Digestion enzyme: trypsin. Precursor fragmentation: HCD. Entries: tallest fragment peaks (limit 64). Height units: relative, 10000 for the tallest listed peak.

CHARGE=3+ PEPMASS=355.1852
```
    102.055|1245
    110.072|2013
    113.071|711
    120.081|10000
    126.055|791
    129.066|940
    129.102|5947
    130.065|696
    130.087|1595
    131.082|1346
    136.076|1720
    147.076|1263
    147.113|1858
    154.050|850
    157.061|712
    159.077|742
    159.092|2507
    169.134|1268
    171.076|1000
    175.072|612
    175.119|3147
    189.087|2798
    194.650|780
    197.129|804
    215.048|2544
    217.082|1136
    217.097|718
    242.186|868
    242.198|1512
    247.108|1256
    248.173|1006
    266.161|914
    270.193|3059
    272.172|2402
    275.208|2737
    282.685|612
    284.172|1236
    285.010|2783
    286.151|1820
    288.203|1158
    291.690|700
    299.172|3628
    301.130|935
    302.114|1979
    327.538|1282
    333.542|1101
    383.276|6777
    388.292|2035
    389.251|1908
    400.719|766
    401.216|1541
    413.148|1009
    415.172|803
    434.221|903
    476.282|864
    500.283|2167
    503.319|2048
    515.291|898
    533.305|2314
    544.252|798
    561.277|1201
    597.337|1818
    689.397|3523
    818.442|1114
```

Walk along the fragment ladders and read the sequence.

The precursor has m/z 355.1852 and charge 3+, which gives a neutral mass of 1062.534 Da.

y series read C-terminus first; origin at water plus a proton (19.018):
y1 147.113: +128.095 = K
y2 275.208: +128.095 = K
y3 388.292: +113.084 = L/I
y4 503.319: +115.027 = D
y5 689.397: +186.078 = W
y6 818.442: +129.045 = E
How far from the last y ion to MH+? 245.10 = a gap that fits M + N (order open)

From these steps alone: [245.10]EWDLKK. Read L as L or I.

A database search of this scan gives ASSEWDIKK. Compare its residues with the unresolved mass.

- ASS: calculated 245.101, observed 245.10
The whole peptide comes to 1062.535 Da, against 1062.534 measured.

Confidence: 0.99
Identified fragments: 102.06 immonium E, 129.10 y1-H2O, 130.09 y1-NH3, 131.08 a2, 147.11 y1, 159.08 b2, 159.09 immonium W, 194.65 y3++, 275.21 y2, 388.29 y3, 400.72 y6-H2O++, 401.22 y6-NH3++, 503.32 y4, 689.40 y5, 818.44 y6
Looks chimeric with: RILM[+15.9949]GSTLR (3+, m/z 354.87): 175.12 y1, 270.19 b2, 288.20 y2, 383.28 b3, 389.25 y3, 476.28 y4, 533.31 y5